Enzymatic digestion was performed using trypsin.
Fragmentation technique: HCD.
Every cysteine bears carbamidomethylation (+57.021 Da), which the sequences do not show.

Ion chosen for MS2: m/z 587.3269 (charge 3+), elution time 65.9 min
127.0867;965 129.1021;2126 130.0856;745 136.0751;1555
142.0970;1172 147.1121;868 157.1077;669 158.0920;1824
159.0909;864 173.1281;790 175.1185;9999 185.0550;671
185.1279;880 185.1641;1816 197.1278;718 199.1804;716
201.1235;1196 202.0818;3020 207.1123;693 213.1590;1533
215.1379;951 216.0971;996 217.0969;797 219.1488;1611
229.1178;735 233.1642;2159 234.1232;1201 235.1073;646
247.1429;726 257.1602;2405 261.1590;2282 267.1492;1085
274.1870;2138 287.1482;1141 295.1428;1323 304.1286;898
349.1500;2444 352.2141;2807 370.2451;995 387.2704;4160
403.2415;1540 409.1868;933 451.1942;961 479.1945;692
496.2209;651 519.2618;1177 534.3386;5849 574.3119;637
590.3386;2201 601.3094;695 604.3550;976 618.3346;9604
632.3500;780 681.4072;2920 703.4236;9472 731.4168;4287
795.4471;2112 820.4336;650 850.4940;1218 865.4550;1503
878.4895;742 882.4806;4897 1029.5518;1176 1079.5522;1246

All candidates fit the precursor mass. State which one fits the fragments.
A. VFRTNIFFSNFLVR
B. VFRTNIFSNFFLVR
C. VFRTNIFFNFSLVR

The answer is B. Matched b and y ions per candidate: 11 for A, 14 for B and 10 for C.

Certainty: 0.99
Ion assignments: y1 at 175.12; y2 at 274.19; y3 at 387.27; y4 at 534.34; y5 at 681.41; y6 at 795.45; y7 at 882.48; y8 at 1029.55; b2 at 247.14; b3 at 403.24; b5 at 618.33; b6 at 731.42; b7 at 878.49; b9 at 1079.55; y1-18 at 157.11; y1-17 at 158.09; y2-17 at 257.16; y3-17 at 370.25; y7-17 at 865.46; b5-17 at 601.31; a2 at 219.15; a5 at 590.34; a6 at 703.42; a7 at 850.49; int LV-28 at 185.16; int SN at 202.08; int FS-28 at 207.11; int LV at 213.16; int TN at 216.10; int FS-18 at 217.10; int IF-28 at 233.16; int FS at 235.11; int IF at 261.16; int FF-28 at 267.15; int FF at 295.14; int FSN at 349.15; int NFF at 409.19; int FSNF at 496.22